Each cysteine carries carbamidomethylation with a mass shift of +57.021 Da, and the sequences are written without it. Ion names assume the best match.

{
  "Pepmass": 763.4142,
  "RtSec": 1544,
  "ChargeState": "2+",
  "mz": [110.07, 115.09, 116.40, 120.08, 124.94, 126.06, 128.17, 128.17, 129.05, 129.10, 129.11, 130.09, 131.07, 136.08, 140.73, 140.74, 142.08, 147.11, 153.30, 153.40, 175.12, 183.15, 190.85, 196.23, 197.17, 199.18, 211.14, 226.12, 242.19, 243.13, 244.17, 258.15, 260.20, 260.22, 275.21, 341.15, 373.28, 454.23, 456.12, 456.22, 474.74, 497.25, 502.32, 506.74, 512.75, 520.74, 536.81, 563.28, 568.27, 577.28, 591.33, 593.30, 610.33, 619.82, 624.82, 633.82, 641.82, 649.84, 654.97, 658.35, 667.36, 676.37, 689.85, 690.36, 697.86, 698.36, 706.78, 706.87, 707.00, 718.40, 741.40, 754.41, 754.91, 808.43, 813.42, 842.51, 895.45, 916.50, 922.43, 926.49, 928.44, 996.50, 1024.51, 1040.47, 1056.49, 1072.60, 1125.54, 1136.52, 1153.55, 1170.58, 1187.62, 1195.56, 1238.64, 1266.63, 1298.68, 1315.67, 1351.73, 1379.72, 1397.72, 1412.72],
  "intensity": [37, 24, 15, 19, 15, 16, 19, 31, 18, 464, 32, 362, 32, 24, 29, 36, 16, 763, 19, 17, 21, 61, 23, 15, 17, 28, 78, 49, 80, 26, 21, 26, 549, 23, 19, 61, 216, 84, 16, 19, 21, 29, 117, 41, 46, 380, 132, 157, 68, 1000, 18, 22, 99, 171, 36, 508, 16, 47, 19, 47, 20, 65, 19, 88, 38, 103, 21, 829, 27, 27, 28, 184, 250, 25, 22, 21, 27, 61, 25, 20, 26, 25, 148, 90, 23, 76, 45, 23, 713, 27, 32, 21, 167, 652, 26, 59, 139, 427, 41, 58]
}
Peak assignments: 147.11 (y1 +K), 260.20 (y2 +L), 373.28 (y3 +L), 502.32 (y4 +E), 718.40 (y6 +SE), 916.50 (y8 +PT), 1072.60 (y9 +R), 536.81 (y9^2+), 1187.62 (y10 +D), 1315.67 (y11 +Q), 658.35 (y11^2+), 706.87 (y12^2+ +P), 211.14 (b2 +IP), 454.23 (b4 +QD), 610.33 (b5 +R), 808.43 (b7 +PT), 1024.51 (b9 +SE), 512.75 (b9^2+), 1153.55 (b10 +E), 577.28 (b10^2+), 1266.63 (b11 +L), 633.82 (b11^2+), 1379.72 (b12 +L), 690.36 (b12^2+), 129.10 (y1-H2O), 130.09 (y1-NH3), 242.19 (y2-H2O), 649.84 (y11-NH3^2+), 697.86 (y12-H2O^2+), 698.36 (y12-NH3^2+), 593.30 (b5-NH3), 1136.52 (b10-NH3), 568.27 (b10-H2O^2+), 624.82 (b11-H2O^2+), 183.15 (a2), 1238.64 (a11), 1351.73 (a12), 754.41 (prec-H2O^2+), 754.91 (prec-NH3^2+), 226.12 (internal PQ), 243.13 (internal EL), 341.15 (internal PQD), 497.25 (internal PQDR), 129.11 (imm R)
Peptide: IPQDRPTSEELLK
Estimated confidence: 99%
Calculated monoisotopic mass: 1524.8148 Da; Precursor mass error: -0.6 ppm; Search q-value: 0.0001; Protein: Serine/threonine-protein kinase TAO1 (Taok1, Q5F2E8); Protein positions: 265-277; Taxon: Mus musculus; Residues the ladder does not order: P6-T7, S8-E9

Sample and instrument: In terms of species, the sample is from Mus musculus. Experimental condition: strain: B16F10; material: cells; genotype: stable expression of TurboID-MFN2; extract: streptavidin pull-down of biotinylated proteins. enzyme=trypsin. The instrument was Q Exactive, and the fragmentation method was HCD.